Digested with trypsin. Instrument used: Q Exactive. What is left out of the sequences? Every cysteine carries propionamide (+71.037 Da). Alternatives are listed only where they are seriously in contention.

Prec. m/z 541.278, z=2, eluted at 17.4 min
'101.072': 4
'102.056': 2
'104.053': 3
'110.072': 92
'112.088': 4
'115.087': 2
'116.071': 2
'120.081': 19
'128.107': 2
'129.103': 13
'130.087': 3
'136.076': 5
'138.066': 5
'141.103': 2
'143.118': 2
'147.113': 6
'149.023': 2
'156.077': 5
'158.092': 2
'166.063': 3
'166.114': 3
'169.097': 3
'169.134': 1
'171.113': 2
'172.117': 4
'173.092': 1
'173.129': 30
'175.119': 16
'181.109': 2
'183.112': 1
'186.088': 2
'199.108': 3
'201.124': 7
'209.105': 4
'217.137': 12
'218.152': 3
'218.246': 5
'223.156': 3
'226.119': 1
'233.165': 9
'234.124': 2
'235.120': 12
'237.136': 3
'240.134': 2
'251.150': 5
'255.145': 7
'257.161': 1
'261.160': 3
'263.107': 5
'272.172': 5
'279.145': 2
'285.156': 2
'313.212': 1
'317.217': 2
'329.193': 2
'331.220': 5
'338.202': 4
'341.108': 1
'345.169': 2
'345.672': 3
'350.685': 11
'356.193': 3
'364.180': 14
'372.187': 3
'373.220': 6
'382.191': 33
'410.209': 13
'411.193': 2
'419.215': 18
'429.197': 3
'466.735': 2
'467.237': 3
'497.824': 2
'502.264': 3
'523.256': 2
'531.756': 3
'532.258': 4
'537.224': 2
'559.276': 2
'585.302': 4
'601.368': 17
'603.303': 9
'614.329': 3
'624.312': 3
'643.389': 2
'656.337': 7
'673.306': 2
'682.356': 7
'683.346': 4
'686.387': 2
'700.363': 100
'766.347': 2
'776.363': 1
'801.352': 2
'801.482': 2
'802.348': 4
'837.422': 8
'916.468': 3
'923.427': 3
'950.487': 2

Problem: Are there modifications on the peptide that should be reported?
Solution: Modifications to report: none.

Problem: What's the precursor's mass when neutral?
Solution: From (m/z − 1.00728) × 2 we get 1080.541 Da.

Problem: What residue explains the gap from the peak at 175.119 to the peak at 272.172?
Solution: gap=97.053; residue=proline (P); residue mass=97.053

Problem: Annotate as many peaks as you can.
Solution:
175.119  y1 +R
272.172  y2 +P
373.220  y3 +T
502.264  y4 +E
700.363  y6 +PT
350.685  y6(2+)
837.422  y7 +H
419.215  y7(2+)
382.191  b3 +MLH
158.092  y1-NH3
255.145  y2-NH3
356.193  y3-NH3
585.302  y5-H2O
682.356  y6-H2O
410.209  y7-H2O(2+)
364.180  b3-H2O
217.137  a2
171.113  internal-PT-CO
199.108  internal-PT
223.156  internal-LH-CO
235.120  internal-HP
251.150  internal-LH
429.197  internal-PTET
102.056  Imm-E
104.053  Imm-M
110.072  Imm-H
112.088  Imm-R-NH3

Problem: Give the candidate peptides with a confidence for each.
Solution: MLHPTETPR
Estimated confidence: 0.99

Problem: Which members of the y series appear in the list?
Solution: y1, y2, y3, y4, y6 and y7.

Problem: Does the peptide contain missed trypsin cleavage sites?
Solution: Zero missed sites.

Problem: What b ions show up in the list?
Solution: b3.

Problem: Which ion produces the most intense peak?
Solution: The peak at m/z 700.363 is assigned to y6, which represents the last 6 residues (PTETPR), charge 1+.